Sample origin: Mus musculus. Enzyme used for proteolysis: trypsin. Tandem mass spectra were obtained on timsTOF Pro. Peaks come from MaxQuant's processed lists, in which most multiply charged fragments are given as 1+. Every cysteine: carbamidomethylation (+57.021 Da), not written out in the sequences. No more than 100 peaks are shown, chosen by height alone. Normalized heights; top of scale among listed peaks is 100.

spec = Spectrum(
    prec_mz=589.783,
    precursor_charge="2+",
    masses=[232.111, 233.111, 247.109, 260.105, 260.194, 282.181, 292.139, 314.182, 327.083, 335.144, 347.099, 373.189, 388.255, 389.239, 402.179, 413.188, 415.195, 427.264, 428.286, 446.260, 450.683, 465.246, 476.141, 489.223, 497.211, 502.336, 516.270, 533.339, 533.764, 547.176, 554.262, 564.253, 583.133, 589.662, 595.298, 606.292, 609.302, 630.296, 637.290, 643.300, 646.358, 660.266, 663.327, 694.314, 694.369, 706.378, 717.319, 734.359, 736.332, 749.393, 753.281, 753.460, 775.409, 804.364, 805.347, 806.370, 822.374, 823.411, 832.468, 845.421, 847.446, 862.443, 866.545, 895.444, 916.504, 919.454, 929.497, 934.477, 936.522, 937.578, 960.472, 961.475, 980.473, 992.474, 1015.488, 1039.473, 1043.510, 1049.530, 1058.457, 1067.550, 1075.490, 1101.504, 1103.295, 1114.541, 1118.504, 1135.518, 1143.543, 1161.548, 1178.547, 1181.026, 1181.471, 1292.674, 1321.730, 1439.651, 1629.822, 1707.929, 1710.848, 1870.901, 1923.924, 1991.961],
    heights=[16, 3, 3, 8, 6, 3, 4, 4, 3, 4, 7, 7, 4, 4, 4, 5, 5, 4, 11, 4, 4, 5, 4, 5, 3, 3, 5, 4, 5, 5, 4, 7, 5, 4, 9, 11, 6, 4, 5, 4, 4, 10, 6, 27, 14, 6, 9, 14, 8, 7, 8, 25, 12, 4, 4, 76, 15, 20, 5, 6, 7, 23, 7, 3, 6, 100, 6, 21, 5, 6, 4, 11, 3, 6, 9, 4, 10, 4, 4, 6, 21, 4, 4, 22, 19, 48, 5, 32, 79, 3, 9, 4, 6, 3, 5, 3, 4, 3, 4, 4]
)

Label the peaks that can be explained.
260.194 -> y2, 389.239 -> y3, 446.260 -> y4, 606.292 -> y5, 806.370 -> y7, 919.454 -> y8, 260.105 -> b2, 373.189 -> b3, 717.319 -> y6-H2O, 232.111 -> a2, 1178.547 -> p, 347.099 -> ECG internal, 476.141 -> ECGE internal

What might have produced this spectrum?
CVIAECGELK
Probability correct: 99%
Other contenders: none

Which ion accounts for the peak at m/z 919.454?
That's y8 at m/z 919.454, in other words the last 8 residues (IAECGELK), charge 1+.

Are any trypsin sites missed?
No missed sites.

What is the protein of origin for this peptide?
Peptidyl-prolyl cis-trans isomerase D (Ppid, Q9CR16), residues 176 to 185.

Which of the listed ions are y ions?
y2, y3, y4, y5, y7 and y8.